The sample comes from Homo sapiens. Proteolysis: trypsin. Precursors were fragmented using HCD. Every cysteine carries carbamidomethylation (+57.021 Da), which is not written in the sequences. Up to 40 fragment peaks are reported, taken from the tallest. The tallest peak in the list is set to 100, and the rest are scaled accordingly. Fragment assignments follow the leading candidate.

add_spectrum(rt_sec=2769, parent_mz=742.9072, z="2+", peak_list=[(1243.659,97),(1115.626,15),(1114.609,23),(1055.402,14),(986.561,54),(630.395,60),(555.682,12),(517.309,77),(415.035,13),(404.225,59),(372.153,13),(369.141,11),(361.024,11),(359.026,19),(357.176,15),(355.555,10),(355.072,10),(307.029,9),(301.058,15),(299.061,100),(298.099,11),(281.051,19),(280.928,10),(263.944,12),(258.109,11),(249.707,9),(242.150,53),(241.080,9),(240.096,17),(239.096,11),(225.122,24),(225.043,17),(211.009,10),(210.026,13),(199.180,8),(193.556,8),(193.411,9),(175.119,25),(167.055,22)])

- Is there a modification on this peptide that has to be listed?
  No, nothing to report.

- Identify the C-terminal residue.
  R (arginine).

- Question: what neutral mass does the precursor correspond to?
  In daltons, 1483.800, from (m/z − 1.00728) × 2.

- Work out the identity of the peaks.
  175.119  y1
225.122  b2-17
240.096  internal-QE-18
242.150  b2
258.109  internal-QE
357.176  internal-NEL
372.153  internal-EQN
404.225  y3
517.309  y4
630.395  y5
986.561  y8
1114.609  y9
1243.659  y10

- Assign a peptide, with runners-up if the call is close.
  1) LQEQNELIITQR (confidence 99%)

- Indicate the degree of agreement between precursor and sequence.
  Against the calculated m/z of 742.9070, the error is +0.3 ppm.

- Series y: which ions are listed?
  y1, y3, y4, y5, y8, y9 and y10.

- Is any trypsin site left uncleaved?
  None were missed.